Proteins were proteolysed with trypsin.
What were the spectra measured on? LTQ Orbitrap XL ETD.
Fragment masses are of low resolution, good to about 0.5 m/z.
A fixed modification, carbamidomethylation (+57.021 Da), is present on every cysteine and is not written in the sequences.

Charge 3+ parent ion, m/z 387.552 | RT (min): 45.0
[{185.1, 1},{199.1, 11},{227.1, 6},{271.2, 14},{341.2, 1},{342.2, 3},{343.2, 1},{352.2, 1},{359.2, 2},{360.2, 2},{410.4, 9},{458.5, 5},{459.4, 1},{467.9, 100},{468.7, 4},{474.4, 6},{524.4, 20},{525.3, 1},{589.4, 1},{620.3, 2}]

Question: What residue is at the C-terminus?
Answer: Arginine, written R.

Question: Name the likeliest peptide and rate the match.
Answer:
1) LLDYDPLRR (99%)

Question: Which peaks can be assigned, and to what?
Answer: 467.9 = y7^2; 524.4 = y8^2; 271.2 = y4^2; 199.1 = a2; 410.4 = y6^2; 227.1 = b2; 342.2 = b3; 620.3 = b5

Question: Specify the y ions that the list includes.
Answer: y4, y6, y7 and y8.

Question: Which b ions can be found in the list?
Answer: b2, b3 and b5.

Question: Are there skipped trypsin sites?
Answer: 1: after R8.

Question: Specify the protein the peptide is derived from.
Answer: Protein kinase (TCDM_03927, V5B2C1), residues 600 to 608.